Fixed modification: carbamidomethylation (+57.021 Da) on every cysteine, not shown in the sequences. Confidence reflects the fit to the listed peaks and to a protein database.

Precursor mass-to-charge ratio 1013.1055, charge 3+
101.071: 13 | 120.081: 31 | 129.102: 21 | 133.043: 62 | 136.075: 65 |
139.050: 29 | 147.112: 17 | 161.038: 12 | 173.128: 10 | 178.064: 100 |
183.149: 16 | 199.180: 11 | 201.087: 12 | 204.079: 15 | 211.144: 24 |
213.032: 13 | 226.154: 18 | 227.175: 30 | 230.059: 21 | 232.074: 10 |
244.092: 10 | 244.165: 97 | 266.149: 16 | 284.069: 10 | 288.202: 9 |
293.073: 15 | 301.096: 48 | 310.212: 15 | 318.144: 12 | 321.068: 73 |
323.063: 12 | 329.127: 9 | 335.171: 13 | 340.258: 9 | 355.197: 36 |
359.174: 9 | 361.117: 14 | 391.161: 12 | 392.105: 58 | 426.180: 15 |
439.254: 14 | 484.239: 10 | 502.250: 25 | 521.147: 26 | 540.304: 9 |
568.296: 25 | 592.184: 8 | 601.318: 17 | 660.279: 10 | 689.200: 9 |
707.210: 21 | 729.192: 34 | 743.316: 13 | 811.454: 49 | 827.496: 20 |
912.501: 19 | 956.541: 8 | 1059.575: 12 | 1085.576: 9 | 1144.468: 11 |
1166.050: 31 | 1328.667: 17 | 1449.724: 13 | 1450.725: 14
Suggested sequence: CCAEADPPACYATVFDQFTPLVEEPK and a sodium ion in place of a proton (+21.982 Da), position not fixed by the fragments
Confidence: fairly high
Observed mass: 3036.295 Da
Peak labels: 147.112 (y1) | 244.165 (y2) | 502.250 (y4) | 601.318 (y5) | 811.454 (y7) | 912.501 (y8) | 1059.575 (y9) | 1449.724 (y12) | 321.068 (b2) | 392.105 (b3) | 521.147 (b4) | 592.184 (b5) | 729.192 (b6) | 129.102 (y1-H2O) | 226.154 (y2-H2O) | 355.197 (y3-H2O) | 484.239 (y4-H2O) | 133.043 (a1) | 293.073 (a2) | 183.149 (internal-PL-CO) | 201.087 (internal-AE) | 204.079 (internal-CA-CO) | 211.144 (internal-PL) | 232.074 (internal-CA) | 244.092 (internal-DQ) | 266.149 (internal-PPA) | 310.212 (internal-PLV) | 329.127 (internal-PAC) | 361.117 (internal-CAE) | 391.161 (internal-FDQ) | 426.180 (internal-PPAC) | 439.254 (internal-PLVE) | 568.296 (internal-PLVEE) | 660.279 (internal-PPACYA) | 101.071 (immonium Q) | 120.081 (immonium F) | 136.075 (immonium Y) | 1450.725 (y12 isotope)

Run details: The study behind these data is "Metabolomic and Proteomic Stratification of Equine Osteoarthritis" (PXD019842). The origin of the sample is Equus caballus. Experimental condition: material: synovial fluid; extract: ProteoMiner depleted. The sample was digested using trypsin. What were the spectra measured on? Q Exactive.